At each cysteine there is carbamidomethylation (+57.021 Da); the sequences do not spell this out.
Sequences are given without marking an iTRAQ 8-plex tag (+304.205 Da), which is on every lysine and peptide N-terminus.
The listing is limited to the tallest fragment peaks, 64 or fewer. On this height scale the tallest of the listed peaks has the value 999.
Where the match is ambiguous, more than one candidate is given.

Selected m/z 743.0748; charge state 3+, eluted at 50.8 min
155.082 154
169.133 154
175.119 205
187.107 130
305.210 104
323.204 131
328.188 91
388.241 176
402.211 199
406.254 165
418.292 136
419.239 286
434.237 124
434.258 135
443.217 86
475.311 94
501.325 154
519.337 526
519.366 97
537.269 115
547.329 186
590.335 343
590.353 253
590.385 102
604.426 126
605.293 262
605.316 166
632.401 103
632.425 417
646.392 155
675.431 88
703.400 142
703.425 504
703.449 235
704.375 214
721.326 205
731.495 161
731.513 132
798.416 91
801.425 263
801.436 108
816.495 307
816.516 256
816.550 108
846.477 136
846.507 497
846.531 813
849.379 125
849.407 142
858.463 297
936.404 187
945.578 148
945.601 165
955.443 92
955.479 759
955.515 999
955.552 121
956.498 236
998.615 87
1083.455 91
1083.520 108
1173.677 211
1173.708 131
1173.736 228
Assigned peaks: 955.515 = y9, 846.531 = b5, 519.337 = b2, 632.425 = b3, 858.463 = y8, 419.239 = y3, 801.425 = y7, 605.293 = y5, 704.375 = y6, 175.119 = y1, 402.211 = y3-NH3, 406.254 = b1, 945.601 = b6, 731.495 = b4, 501.325 = b2-H2O, 1173.708 = b8, 604.426 = a3, 537.269 = int PGPVGE, 305.210 = tag ion, 798.416 = y15++, 328.188 = int IVD
Leading candidate: TIIVDVLDVPGPVGEPFR
ID confidence: 90%
Mods: only the fixed ones
Calculated mass: 2226.2567 Da
Explained intensity: 42%
Backbone bonds with an ion: 14 of 17
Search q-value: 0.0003
From protein: Titin (TTN, A0ABI8A553)
Stretches of unproven order: L7-D8, G14-E15, P16-F17

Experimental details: The sample originates from Felis catus. Digestion: trypsin. The peptides were measured on TripleTOF 5600.